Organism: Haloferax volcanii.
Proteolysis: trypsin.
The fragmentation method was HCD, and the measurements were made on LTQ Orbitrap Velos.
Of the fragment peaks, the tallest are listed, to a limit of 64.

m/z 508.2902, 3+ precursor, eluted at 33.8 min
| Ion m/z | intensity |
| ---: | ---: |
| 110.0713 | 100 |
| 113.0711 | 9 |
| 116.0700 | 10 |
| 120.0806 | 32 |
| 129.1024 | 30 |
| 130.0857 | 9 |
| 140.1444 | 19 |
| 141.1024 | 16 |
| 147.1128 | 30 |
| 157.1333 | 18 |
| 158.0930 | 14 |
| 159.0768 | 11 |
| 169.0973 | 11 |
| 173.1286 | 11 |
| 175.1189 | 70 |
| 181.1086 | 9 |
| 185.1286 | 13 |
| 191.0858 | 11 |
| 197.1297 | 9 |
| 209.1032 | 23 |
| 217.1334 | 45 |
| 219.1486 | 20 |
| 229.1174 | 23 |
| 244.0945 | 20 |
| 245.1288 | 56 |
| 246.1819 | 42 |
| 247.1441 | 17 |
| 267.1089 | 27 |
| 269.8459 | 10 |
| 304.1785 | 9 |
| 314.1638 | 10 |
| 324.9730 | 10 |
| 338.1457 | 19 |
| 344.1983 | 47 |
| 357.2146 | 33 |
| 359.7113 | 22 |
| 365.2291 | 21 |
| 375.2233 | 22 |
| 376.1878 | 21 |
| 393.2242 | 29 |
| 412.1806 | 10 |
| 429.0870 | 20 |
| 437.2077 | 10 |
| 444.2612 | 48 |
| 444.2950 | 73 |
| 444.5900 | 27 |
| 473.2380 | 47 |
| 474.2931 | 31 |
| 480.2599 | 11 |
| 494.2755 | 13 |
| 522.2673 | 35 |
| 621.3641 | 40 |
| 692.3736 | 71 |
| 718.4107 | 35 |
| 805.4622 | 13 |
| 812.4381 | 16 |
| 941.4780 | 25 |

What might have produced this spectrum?
ALAHELGLPFVEVK, 99%

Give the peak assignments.
110.0713 (Imm-H), 120.0806 (Imm-F), 129.1024 (y1-H2O), 130.0857 (y1-NH3), 147.1128 (y1), 157.1333 (a2), 185.1286 (b2), 246.1819 (y2), 338.1457 (int(AHE)), 344.1983 (int(PFV)), 357.2146 (y3-H2O), 359.7113 (y6^2), 365.2291 (a4), 375.2233 (y3), 376.1878 (int(FVE)), 393.2242 (b4), 473.2380 (int(PFVE)), 474.2931 (y4), 494.2755 (a5), 522.2673 (b5), 621.3641 (y5), 692.3736 (b7), 718.4107 (y6), 805.4622 (b8)

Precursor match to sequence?
Expected m/z 508.2924; deviation -4.4 ppm.

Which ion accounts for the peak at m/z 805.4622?
Ion b8 is the peak at m/z 805.4622: the first 8 residues (ALAHELGL), charge 1+.

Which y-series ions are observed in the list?
y1, y2, y3, y4, y5 and y6.